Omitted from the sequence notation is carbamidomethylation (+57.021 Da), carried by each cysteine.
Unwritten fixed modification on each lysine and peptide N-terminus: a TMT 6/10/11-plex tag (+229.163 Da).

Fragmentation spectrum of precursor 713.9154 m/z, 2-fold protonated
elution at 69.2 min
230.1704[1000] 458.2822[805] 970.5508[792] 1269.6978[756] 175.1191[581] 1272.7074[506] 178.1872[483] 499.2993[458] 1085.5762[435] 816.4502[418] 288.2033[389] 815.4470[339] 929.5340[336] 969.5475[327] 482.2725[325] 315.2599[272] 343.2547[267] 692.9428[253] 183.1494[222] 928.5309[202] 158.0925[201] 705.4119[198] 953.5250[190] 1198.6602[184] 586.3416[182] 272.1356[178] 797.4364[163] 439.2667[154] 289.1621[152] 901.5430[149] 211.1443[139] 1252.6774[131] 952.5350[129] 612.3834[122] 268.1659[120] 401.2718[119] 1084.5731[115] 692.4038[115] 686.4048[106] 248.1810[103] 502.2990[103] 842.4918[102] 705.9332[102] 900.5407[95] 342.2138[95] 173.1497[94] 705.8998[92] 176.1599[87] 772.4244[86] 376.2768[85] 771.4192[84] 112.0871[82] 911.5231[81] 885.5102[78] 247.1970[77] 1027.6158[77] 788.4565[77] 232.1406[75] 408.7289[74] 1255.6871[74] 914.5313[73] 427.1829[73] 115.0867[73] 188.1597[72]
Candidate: LDQQTLPLGGR [very strong]
Modifications: only the fixed ones
Calculated monoisotopic mass: 1425.8143 Da
Error: +1.4 ppm
Backbone bonds with an ion: 8 of 10
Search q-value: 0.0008
Protein: RNA-binding protein 10 (RBM10, P98175)
Taxon: Homo sapiens
Neutral mass: 1425.816 Da
Fragment matches: immonium R-NH3 = 112.0871, y1-NH3 = 158.0925, y1 = 175.1191, cleaved tag = 230.1704, y2 = 232.1406, int. PLG = 268.1659, y3-NH3 = 272.1356, y3 = 289.1621, a1 = 315.2599, b1 = 343.2547, b2 = 458.2822, y5-NH3 = 482.2725, y5 = 499.2993, b3 = 586.3416, y6 = 612.3834, b5-H2O = 797.4364, b5 = 815.4470, a6 = 900.5407, b6 = 928.5309, y9 = 969.5475, y10 = 1084.5731

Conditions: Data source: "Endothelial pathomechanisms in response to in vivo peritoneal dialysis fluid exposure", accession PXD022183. The biological source of the sample is Homo sapiens. Proteins were digested with trypsin. Mass spectrometer: Q Exactive. Fragmentation method: HCD.